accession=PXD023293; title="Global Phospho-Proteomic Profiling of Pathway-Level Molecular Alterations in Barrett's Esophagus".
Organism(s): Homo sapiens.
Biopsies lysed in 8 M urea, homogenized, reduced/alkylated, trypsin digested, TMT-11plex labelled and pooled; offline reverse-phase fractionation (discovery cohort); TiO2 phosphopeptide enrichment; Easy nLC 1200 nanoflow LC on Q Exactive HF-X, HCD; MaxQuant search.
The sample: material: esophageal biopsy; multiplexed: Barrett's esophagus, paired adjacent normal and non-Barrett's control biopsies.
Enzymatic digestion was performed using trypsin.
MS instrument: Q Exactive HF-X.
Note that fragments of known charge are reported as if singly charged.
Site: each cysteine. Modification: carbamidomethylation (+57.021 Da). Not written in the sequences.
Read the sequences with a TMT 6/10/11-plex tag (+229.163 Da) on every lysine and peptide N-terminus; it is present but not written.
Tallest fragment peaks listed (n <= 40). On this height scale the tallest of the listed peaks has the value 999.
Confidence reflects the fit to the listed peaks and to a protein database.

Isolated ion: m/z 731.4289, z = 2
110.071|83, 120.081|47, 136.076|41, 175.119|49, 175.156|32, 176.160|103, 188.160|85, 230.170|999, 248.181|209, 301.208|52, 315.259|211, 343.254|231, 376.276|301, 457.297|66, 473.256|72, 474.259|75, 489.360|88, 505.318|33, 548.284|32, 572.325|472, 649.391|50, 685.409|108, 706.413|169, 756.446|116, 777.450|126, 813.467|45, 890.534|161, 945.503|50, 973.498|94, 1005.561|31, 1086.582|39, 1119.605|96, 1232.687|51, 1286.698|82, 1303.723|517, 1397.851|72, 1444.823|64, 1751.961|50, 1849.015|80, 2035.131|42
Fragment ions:
intact tag	230.17
a1	315.26
b1	343.25
y1	376.28
b2	457.30
y2	489.36
b3	572.33
y3	649.39
b4	685.41
y4	706.41
b5	756.45
y5	777.45
b6	813.47
y6	890.53
a7	945.50
b7	973.50
y7	1005.56
b8	1086.58
y8	1119.61
Proposed sequence: LNDLAGCIK
Est. probability: 99%
Mods: only the fixed ones | Elemental formula: C58[13C]8H114N14[15N]2O18S | Monoisotopic mass: 1460.8427 Da | Bond coverage: 8 of 8 | From protein: Aldehyde dehydrogenase 1A1 (ALDH1A1, P00352) | Location: 120-128 | Residues the ladder does not order: none